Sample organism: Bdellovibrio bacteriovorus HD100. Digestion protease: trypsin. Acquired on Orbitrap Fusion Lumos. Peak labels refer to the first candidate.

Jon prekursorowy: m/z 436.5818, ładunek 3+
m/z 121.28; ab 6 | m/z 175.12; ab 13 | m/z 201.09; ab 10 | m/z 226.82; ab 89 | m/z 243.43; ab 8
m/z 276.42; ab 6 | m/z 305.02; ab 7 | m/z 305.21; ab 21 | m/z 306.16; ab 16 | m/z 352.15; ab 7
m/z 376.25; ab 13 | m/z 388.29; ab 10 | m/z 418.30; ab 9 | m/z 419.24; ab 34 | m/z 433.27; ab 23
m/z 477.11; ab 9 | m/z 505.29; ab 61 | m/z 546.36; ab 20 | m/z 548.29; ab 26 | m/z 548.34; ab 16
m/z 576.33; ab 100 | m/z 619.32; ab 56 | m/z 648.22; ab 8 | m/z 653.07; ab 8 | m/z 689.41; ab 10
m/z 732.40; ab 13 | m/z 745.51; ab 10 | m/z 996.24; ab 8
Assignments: y1 = 175.12; int. EA = 201.09; intact tag = 305.21; y2 = 306.16; b1 = 376.25; y3 = 419.24; b2 = 505.29; y4 = 548.29; a3 = 548.34; b3 = 576.33; y5 = 619.32; b4 = 689.41; y6 = 732.40
Call: [+304.2071]-AEALAEIMR (99%)
Calculated mass: 1306.7240 Da
Protein match: UDP-N-acetylmuramate--L-alanine ligase (murC, P61676)
Measured neutral mass: 1306.724 Da
Residues whose order the peaks leave open: none